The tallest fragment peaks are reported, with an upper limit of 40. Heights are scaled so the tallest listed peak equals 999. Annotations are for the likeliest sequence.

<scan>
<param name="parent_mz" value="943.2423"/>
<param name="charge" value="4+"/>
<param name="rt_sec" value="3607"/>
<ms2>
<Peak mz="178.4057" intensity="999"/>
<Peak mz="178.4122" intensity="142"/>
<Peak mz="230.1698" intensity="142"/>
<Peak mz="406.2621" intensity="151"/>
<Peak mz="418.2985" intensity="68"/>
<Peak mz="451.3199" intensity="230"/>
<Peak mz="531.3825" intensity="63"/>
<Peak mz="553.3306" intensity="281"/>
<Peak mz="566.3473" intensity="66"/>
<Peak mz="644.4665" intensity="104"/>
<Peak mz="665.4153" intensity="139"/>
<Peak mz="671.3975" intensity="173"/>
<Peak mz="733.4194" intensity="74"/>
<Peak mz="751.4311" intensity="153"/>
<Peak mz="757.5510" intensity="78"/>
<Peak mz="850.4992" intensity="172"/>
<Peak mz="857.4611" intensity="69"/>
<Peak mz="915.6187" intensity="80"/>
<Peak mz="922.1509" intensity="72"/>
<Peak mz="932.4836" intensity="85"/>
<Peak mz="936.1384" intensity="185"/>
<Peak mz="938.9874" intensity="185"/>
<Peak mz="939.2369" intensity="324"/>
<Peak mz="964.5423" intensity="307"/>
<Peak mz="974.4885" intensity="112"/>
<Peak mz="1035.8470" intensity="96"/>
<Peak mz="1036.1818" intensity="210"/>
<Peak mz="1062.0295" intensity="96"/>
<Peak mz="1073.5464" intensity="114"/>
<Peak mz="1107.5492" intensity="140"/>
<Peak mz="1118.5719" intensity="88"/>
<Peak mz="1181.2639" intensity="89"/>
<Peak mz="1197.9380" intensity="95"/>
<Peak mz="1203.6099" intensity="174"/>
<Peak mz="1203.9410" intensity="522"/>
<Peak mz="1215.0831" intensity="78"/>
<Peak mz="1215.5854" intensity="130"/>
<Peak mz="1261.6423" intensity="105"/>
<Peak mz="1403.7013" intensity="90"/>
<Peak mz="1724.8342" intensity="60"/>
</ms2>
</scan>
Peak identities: no ion series assigned
Interpretation: none found
Precursor neutral mass: 3768.940 Da

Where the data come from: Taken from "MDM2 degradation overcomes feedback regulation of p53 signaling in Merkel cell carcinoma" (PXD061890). Taxon: Homo sapiens. The proteins were cleaved with trypsin. Fragmentation: HCD; instrument: Orbitrap Fusion Lumos.